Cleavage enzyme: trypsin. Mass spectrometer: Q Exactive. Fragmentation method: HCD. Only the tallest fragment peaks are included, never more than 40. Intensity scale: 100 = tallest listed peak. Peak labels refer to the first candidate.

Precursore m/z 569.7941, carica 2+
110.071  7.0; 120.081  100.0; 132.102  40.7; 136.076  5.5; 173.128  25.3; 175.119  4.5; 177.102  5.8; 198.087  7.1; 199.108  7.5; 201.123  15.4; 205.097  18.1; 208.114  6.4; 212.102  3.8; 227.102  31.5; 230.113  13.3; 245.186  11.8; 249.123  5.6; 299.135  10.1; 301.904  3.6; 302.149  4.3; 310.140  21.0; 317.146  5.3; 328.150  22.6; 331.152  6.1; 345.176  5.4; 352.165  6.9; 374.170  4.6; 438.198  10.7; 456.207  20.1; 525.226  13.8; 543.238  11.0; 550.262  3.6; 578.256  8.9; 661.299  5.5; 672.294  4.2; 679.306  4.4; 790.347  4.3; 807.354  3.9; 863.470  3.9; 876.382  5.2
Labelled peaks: y1 (132.102) | y2 (245.186) | b2 (205.097) | b3 (352.165) | b5 (578.256) | b6 (679.306) | b6-H2O (661.299) | b8-H2O (876.382) | a2 (177.102) | a5 (550.262) | SL-CO internal (173.128) | PE-CO internal (199.108) | SL internal (201.123) | TQ-H2O internal (212.102) | PE internal (227.102) | TQ internal (230.113) | TQS-H2O internal (299.135) | GFP internal (302.149) | PET-H2O internal (310.140) | TQS internal (317.146) | PET internal (328.150) | FPE internal (374.170) | PETQ internal (456.207) | PETQS internal (543.238) | F immonium (120.081)
Ranking:
1. FGFPETQSLL, 99%
Molecular formula: C54H79N11O16; Precursor error: +2.7 ppm; Explained intensity: 82%; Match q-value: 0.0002; Stretches of unproven order: F1-G2, P4-E5, Q7-S8